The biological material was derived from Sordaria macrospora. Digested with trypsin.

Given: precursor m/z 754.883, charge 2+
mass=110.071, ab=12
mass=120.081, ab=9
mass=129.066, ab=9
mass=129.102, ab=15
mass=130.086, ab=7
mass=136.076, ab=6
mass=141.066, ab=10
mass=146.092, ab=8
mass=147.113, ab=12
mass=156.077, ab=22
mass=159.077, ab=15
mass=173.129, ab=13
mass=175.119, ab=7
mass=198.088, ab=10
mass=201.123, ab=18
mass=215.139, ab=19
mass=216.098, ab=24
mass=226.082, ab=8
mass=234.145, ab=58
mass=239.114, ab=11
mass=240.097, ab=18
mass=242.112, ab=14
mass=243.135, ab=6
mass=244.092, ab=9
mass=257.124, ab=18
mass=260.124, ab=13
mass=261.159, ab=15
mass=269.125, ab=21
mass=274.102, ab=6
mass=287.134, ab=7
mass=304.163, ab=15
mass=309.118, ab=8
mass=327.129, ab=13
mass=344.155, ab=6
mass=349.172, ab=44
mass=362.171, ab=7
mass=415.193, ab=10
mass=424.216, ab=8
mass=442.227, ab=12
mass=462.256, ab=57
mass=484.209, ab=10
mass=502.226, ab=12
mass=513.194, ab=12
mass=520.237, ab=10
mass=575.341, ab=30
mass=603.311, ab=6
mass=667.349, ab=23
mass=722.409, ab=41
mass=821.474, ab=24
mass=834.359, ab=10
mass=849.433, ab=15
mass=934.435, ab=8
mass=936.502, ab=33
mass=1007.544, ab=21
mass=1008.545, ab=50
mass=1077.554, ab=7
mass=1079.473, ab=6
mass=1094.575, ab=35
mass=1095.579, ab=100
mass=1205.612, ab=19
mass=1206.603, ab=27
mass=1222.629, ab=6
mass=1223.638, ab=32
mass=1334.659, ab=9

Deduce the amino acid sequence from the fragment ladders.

The precursor appears at m/z 754.883 with charge 2+; its neutral mass is 1507.751 Da.

In the y series, reading runs from the C-terminus and begins at water plus a proton (19.018):
y1 147.113: +128.095 = K
y2 234.145: +87.032 = S
y3 349.172: +115.027 = D
y4 462.256: +113.084 = L/I
y5 575.341: +113.085 = L/I
y6 722.409: +147.068 = F
y7 821.474: +99.065 = V
y8 936.502: +115.028 = D
y9 1007.544: +71.042 = A
y10 1094.575: +87.031 = S
y11 1222.629: +128.054 = Q
Intact peptide (MH+) less the final y ion: 286.13 = a stretch that the mass alone does not identify

Series: b; read from: N-terminus; start: a proton (1.007):
b2 159.077: +158.070 = a gap that may be A + S, or G + T (this step gives no order)
b3 287.134: +128.057 = Q
b4 415.193: +128.059 = Q
b5 502.226: +87.033 = S
b ion 934.435: +432.209 = a stretch that the mass alone does not identify

So far the sequence reads (158.070 Da)QQSADVFLLDSK, with masses in place of the unread parts. L = Leu or Ile.

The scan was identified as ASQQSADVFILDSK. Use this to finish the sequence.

AS accounts for the 158.070 gap (calc. 158.069).
The peptide's calculated mass is 1507.752 Da.

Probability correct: 0.99
Fragment matches: 147.113 = y1; 234.145 = y2; 349.172 = y3; 462.256 = y4; 575.341 = y5; 722.409 = y6; 821.474 = y7; 936.502 = y8; 1007.544 = y9; 1094.575 = y10; 1222.629 = y11; 159.077 = b2; 287.134 = b3; 415.193 = b4; 502.226 = b5; 934.435 = b9; 129.102 = y1-H2O; 130.086 = y1-NH3; 1077.554 = y10-NH3; 1205.612 = y11-NH3; 603.311 = y11-NH3 2+; 141.066 = b2-H2O; 269.125 = b3-H2O; 484.209 = b5-H2O; 198.088 = internal SQ-H2O; 216.098 = internal SQ; 257.124 = internal QQ; 261.159 = internal FI; 274.102 = internal SAD; 344.155 = internal SQQ; 362.171 = internal DVF; 120.081 = imm. F